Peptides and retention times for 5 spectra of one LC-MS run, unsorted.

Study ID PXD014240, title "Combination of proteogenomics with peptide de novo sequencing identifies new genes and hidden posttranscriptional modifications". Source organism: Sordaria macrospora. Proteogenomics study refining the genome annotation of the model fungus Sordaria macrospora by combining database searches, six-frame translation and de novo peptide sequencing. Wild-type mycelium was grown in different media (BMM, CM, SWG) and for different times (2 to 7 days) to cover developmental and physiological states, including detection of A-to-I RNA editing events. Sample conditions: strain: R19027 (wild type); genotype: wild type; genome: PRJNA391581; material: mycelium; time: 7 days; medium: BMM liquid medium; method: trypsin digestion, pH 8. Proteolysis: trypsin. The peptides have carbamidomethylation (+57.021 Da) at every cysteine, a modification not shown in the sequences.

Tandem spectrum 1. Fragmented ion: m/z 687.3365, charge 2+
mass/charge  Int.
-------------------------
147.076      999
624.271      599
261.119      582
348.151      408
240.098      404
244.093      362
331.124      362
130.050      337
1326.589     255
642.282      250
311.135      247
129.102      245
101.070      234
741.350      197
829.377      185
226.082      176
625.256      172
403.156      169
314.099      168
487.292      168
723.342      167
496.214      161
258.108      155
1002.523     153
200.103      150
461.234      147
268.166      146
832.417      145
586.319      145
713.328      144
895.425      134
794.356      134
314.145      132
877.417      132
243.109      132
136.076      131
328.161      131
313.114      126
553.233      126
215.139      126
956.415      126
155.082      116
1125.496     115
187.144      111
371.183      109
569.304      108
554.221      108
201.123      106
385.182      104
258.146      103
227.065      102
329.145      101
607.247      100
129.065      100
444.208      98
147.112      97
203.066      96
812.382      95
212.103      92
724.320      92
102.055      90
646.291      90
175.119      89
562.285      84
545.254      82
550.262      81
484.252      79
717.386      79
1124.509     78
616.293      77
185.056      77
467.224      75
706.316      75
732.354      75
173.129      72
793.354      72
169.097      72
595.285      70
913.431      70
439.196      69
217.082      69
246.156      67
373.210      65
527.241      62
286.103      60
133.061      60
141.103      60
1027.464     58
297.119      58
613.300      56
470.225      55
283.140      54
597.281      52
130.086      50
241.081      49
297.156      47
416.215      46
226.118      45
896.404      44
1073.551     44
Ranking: {"EQAQNAVATLSNQ": 0.99}
Ions assigned: {"147.076": "y1", "624.271": "b6-18", "261.119": "y2", "348.151": "y3", "240.098": "b2-18", "244.093": "y2-17", "331.124": "y3-17", "130.050": "y1-17", "642.282": "b6", "311.135": "b3-18", "101.070": "Q immonium", "741.350": "b7", "625.256": "b6-17", "723.342": "b7-18", "258.108": "b2", "200.103": "QA internal", "461.234": "y4", "895.425": "b9-18", "314.145": "AQN internal", "243.109": "y2-18", "328.161": "QAQ internal", "553.233": "b5-18", "215.139": "TL internal", "187.144": "TL-28 internal", "554.221": "b5-17", "201.123": "LS internal", "385.182": "AQNA internal", "329.145": "b3", "129.065": "y1-18", "444.208": "y4-17", "812.382": "b8", "724.320": "b7-17", "102.055": "a1", "562.285": "y5", "545.254": "y5-17", "616.293": "y6-17", "173.129": "LS-28 internal", "913.431": "b9", "439.196": "b4-18", "373.210": "ATLS internal", "241.081": "b2-17", "416.215": "TLSN internal", "896.404": "b9-17"}
tR = 36.1 min

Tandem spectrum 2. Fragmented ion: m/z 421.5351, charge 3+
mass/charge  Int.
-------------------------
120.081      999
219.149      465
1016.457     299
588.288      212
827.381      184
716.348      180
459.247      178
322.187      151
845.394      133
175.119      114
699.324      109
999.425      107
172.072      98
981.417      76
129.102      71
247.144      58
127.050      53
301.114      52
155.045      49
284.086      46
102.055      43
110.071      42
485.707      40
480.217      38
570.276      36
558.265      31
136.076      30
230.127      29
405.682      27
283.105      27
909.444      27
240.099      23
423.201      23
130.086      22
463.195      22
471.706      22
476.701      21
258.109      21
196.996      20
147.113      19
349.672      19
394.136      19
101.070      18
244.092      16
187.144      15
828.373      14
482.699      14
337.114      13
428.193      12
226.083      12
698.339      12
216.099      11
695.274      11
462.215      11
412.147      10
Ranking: {"FVGNEQEHFR": 0.99}
Ions assigned: {"120.081": "F immonium", "219.149": "a2", "1016.457": "y8", "588.288": "y4", "827.381": "y6-18", "716.348": "y5", "459.247": "y3", "322.187": "y2", "845.394": "y6", "175.119": "y1", "699.324": "y5-17", "999.425": "y8-17", "172.072": "GN internal", "247.144": "b2", "301.114": "GNE internal", "102.055": "E immonium", "110.071": "H immonium", "480.217": "y7^2", "570.276": "y4-18", "558.265": "y9^2", "230.127": "y3^2", "283.105": "GNE-18 internal", "240.099": "EQ-18 internal", "423.201": "y6^2", "471.706": "y7-17^2", "258.109": "EQ internal", "349.672": "y5-18^2", "101.070": "Q immonium", "244.092": "NE internal", "828.373": "y6-17", "226.083": "NE-18 internal", "698.339": "y5-18", "216.099": "NE-28 internal"}
tR = 13.9 min

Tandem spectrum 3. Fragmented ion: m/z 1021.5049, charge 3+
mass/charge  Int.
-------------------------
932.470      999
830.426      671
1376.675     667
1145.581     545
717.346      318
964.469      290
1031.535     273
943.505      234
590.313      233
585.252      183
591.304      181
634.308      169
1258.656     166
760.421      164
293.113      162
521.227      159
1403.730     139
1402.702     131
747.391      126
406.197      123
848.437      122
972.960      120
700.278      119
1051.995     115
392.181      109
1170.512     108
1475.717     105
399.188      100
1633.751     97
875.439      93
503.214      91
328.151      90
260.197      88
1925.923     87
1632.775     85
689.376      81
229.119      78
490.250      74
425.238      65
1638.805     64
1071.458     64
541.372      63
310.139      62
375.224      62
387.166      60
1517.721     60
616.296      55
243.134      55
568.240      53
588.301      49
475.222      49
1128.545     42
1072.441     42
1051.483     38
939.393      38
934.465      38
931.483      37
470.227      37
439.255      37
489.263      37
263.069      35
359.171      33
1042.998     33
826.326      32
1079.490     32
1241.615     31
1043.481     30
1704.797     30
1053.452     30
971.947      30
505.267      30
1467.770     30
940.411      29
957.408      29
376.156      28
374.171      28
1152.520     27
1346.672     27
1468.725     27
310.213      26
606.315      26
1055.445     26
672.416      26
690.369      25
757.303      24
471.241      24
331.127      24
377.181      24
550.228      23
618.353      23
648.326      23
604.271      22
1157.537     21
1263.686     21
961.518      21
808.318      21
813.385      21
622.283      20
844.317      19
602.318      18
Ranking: {"EVYELLTIPTEAADDGSLNVGN(+0.98)AVTNDLK": 0.98}
Ions assigned: {"932.470": "y9", "830.426": "b7-18", "1145.581": "y11", "1031.535": "y10", "943.505": "b8-18", "590.313": "y5", "585.252": "PTEAAD internal", "634.308": "b5", "1258.656": "y12", "760.421": "y7", "293.113": "YE internal", "521.227": "b4", "1402.702": "y14", "747.391": "b6", "406.197": "YEL internal", "848.437": "b7", "392.181": "b3", "399.188": "PTEA internal", "875.439": "y8", "503.214": "b4-18", "328.151": "PTE internal", "260.197": "y2", "1632.775": "y16", "689.376": "y6", "229.119": "b2", "310.139": "PTE-18 internal", "375.224": "y3", "1517.721": "y15", "616.296": "b5-18", "243.134": "EL internal", "1128.545": "y11-17", "1051.483": "y21^2", "470.227": "PTEAA internal", "489.263": "y4", "1042.998": "y21-17^2", "1241.615": "y12-17", "505.267": "VYEL internal", "374.171": "b3-18", "606.315": "a5", "331.127": "TND internal", "961.518": "b8"}
tR = 96.1 min

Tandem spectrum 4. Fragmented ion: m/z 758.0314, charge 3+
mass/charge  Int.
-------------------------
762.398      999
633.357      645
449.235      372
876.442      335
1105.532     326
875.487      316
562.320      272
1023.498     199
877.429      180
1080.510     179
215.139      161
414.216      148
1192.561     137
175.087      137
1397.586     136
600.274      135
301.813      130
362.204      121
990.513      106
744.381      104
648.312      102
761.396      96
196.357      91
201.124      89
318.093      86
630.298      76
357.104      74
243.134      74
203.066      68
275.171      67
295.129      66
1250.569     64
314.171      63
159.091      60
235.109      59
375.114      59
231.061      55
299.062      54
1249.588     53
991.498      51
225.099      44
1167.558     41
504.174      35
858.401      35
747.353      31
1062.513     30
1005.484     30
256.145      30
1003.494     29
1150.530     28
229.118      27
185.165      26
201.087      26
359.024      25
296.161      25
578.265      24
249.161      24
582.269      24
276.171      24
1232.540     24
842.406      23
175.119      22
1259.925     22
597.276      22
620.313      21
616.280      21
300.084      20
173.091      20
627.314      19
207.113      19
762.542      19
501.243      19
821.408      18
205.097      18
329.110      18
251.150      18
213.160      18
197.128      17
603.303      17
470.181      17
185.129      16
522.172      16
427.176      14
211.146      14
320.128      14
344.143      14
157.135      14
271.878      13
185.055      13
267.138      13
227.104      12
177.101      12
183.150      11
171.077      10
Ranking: {"YLHSFLDFGSN(+0.98)DIEALSSGAK": 0.95}
Ions assigned: {"762.398": "y8", "633.357": "y7", "449.235": "y5", "876.442": "b7", "1105.532": "y11", "875.487": "y9", "562.320": "y6", "1023.498": "b8", "877.429": "y17-18^2", "1080.510": "b9", "215.139": "IE-28 internal", "414.216": "b3", "1192.561": "y12", "1397.586": "b12", "362.204": "y4", "990.513": "y10", "744.381": "y8-18", "648.312": "b5", "761.396": "b6", "201.124": "y2-17", "318.093": "SN(+0.98)D internal", "630.298": "b5-18", "243.134": "IE internal", "203.066": "SN(+0.98) internal", "275.171": "y3", "314.171": "IEA internal", "235.109": "SF internal", "375.114": "GSN(+0.98)D internal", "231.061": "N(+0.98)D internal", "1249.588": "y13", "225.099": "HS internal", "1167.558": "b10", "858.401": "b7-18", "747.353": "y15-18^2", "1062.513": "b9-18", "1005.484": "b8-18", "229.118": "LD internal", "201.087": "EA internal", "296.161": "IEA-18 internal", "249.161": "a2", "1232.540": "y13-17", "300.084": "SN(+0.98)D-18 internal", "173.091": "y4-17^2", "207.113": "SF-28 internal", "501.243": "b4", "205.097": "FG internal", "251.150": "LH internal", "185.129": "AL internal", "344.143": "N(+0.98)DI internal", "157.135": "AL-28 internal", "185.055": "SN(+0.98)-18 internal", "177.101": "FG-28 internal"}
tR = 77.6 min

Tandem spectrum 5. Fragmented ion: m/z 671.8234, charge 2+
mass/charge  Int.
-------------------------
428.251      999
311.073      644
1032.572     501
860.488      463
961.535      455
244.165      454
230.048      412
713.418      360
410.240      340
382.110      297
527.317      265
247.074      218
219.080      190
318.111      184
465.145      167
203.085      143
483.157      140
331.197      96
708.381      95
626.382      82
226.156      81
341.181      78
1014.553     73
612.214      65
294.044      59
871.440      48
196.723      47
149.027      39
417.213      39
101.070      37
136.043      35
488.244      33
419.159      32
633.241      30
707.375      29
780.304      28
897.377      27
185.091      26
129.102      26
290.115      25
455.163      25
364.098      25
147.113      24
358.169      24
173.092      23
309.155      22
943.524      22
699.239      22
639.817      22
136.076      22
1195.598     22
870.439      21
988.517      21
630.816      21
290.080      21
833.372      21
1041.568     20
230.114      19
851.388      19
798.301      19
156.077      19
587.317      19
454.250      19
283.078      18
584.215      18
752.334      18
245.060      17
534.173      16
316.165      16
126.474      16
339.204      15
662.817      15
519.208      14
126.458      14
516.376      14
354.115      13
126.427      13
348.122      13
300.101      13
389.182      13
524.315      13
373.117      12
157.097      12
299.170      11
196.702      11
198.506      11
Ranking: {"M(+15.99)M(+31.99)ATFSVVPSPK": 0.90}
Ions assigned: {"428.251": "y4", "311.073": "b2", "1032.572": "y10", "860.488": "y8", "961.535": "y9", "244.165": "y2", "713.418": "y7", "410.240": "y4-18", "382.110": "b3", "527.317": "y5", "247.074": "b2-64", "318.111": "b3-64", "465.145": "b4-18", "483.157": "b4", "331.197": "y3", "626.382": "y6", "226.156": "y2-18", "1014.553": "y10-18", "612.214": "b5-18", "419.159": "b4-64", "897.377": "b8-18", "185.091": "PS internal", "129.102": "y1-18", "455.163": "a4", "364.098": "b3-18", "147.113": "y1", "173.092": "AT internal", "943.524": "y9-18", "1195.598": "y11", "283.078": "a2", "662.817": "parent-18^2", "354.115": "a3", "157.097": "PS-28 internal"}
tR = 43.6 min